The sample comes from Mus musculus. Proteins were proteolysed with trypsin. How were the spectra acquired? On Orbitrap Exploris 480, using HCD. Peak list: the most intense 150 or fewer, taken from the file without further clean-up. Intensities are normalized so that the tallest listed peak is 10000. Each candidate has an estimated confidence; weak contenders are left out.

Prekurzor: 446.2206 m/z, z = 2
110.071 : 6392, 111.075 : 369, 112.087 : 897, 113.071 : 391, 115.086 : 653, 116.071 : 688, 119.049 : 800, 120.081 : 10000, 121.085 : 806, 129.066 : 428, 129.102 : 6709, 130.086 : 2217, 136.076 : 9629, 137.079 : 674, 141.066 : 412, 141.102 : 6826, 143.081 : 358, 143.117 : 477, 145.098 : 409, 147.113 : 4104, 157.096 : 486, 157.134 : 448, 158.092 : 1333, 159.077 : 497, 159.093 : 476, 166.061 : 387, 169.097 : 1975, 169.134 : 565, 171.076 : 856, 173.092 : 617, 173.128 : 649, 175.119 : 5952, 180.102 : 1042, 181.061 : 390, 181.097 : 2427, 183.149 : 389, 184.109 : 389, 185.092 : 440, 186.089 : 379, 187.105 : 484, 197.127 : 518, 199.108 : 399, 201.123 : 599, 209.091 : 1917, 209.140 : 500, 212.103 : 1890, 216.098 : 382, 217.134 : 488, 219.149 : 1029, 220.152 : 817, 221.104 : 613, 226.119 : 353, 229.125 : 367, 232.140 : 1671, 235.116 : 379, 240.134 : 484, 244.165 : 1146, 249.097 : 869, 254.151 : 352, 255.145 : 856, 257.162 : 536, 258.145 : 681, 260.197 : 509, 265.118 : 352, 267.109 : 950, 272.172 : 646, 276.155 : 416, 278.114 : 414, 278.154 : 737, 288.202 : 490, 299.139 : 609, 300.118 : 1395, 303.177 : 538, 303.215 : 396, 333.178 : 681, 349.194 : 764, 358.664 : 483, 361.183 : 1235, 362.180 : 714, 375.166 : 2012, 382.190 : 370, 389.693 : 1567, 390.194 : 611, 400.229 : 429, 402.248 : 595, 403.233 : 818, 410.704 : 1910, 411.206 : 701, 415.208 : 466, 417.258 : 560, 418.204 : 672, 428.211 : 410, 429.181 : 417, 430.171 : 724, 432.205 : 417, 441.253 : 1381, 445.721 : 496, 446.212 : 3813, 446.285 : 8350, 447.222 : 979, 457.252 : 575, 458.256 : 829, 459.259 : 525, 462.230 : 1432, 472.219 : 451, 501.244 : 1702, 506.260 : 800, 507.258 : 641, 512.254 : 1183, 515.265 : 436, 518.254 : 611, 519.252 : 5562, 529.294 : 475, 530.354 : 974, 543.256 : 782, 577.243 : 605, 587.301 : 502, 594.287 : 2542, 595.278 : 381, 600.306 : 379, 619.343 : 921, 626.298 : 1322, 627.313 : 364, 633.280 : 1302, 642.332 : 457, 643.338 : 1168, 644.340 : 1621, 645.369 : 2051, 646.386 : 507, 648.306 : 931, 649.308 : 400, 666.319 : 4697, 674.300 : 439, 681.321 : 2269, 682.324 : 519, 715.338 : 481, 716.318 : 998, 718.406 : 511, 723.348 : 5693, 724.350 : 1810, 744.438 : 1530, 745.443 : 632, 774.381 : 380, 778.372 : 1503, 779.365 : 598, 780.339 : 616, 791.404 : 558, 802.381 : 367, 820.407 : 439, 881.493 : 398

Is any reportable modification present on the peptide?
Modifications to report: none.

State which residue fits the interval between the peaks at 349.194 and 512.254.
Peak-to-peak difference 163.060; matches tyrosine (Y), residue mass 163.063.

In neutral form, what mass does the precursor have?
890.427 Da, found by subtracting 1.00728 from the m/z and multiplying the difference by 2.

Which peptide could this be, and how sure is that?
{"APPNYAMK": "99%"}

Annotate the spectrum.
129.102 y1-18, 130.086 y1-17, 136.076 Y immonium, 137.079 Y immonium isotope, 141.102 a2, 147.113 y1, 169.097 b2, 278.154 y2, 349.194 y3, 362.180 y6^2+, 375.166 int. PNY, 410.704 y7^2+, 411.206 y7^2+ isotope, 472.219 int. PPNY, 512.254 y4, 515.265 a5, 543.256 b5, 577.243 int. PNYAM, 626.298 y5, 674.300 int. PPNYAM, 723.348 y6, 724.350 y6 isotope, 820.407 y7

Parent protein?
RNA polymerase-associated protein RTF1 homolog (Rtf1, A2AQ19), residues 510 to 517.

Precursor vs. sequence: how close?
Error in ppm: -6.0 (calculated m/z 446.2233).

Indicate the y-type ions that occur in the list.
y1, y2, y3, y4, y5, y6 and y7.